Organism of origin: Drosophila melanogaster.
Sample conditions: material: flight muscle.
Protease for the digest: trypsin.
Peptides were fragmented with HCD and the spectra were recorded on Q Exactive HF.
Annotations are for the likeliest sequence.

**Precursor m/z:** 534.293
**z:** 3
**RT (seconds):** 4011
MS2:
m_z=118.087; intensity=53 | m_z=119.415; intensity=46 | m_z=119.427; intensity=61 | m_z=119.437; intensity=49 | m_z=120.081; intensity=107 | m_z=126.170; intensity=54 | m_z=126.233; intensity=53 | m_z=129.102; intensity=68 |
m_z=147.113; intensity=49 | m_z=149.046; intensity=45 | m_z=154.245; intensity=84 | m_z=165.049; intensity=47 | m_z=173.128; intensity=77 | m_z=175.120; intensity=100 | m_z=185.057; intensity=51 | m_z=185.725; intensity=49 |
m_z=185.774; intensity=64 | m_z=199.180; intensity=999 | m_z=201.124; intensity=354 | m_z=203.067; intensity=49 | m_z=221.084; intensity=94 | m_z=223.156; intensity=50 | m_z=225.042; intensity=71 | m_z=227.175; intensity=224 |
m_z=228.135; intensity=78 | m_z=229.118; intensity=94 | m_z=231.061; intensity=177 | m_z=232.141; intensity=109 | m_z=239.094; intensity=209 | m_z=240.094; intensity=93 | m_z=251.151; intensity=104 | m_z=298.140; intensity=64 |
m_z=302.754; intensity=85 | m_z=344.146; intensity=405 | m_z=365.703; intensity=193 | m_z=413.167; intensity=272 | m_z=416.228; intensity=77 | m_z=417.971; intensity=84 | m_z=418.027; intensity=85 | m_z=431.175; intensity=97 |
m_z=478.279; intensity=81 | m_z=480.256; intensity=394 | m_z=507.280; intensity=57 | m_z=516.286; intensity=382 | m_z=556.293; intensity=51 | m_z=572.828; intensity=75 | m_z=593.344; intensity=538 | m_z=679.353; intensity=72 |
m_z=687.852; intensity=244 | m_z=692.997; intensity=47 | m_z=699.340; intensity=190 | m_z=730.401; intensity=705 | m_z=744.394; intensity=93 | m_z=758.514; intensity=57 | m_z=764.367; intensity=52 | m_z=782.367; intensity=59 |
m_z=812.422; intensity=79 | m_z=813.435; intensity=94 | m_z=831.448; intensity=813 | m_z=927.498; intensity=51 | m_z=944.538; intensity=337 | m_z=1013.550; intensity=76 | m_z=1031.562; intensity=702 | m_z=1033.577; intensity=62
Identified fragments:
120.081 F immonium
173.128 internal-IS-28
175.120 y1
199.180 a2
201.124 internal-IS
203.067 internal-DD-28
223.156 internal-HL-28
227.175 b2
229.118 internal-LD
231.061 internal-DD
232.141 y2
251.151 internal-HL
344.146 internal-LDD
365.703 y6(2+)
416.228 y7(2+)
431.175 internal-DDIS
480.256 y4
507.280 y9-18(2+)
516.286 y9(2+)
572.828 y10(2+)
593.344 y5
679.353 y12-17(2+)
687.852 y12(2+)
730.401 y6
744.394 y13(2+)
813.435 y7-18
831.448 y7
927.498 y8-17
944.538 y8
1013.550 y9-18
1031.562 y9
Candidate: ILDDISLTHLTFGR
Assignment confidence: 99%
Formula: C72H117N19O22
Calculated monoisotopic mass: 1599.8621 Da
Explained intensity: 75%
Observed mass: 1599.857 Da
Termini: one end was not made by the enzyme